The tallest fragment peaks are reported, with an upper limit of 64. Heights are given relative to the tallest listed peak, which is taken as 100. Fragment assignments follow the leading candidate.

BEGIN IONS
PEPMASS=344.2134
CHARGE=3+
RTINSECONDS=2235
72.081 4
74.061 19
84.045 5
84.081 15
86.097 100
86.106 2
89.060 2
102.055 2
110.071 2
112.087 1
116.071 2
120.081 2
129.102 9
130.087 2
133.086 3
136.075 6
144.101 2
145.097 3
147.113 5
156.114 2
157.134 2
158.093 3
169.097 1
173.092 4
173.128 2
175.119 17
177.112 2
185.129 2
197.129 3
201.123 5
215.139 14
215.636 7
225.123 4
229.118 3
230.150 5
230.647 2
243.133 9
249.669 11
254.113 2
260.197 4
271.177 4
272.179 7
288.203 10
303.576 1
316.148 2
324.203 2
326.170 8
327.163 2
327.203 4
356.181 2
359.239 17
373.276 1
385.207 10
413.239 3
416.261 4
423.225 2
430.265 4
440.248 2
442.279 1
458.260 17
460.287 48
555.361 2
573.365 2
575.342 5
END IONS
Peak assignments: 175.119 y1, 288.203 y2, 359.239 y3, 460.287 y4, 230.647 y4++, 573.365 y5, 230.150 b2, 173.092 b3++, 458.260 b4, 158.093 y1-NH3, 271.177 y2-NH3, 442.279 y4-H2O, 555.361 y5-H2O, 327.163 b3-H2O, 440.248 b4-H2O, 74.061 a1, 430.265 a4, 157.134 int. AI-CO, 185.129 int. AI, 197.129 int. IT-H2O, 201.123 int. DI-CO, 215.139 int. IT, 229.118 int. DI, 84.081 immonium K-NH3, 86.097 immonium L/I, 112.087 immonium R-NH3
Best match: TKDIITAIR
ID confidence: 99%
Intensity explained: 68%
Backbone bonds with an ion: 7 of 8
Protein's organism: Bos taurus

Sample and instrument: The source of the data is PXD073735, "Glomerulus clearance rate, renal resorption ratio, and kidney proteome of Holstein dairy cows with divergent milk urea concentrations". Sampled organism(s): Bos taurus. Experimental condition: strain: German Holstein; material: kidney cortex and medulla; medium: total mixed ration, 15% crude protein. The proteins underwent trypsin digestion. Note that the instrument was Q Exactive HF.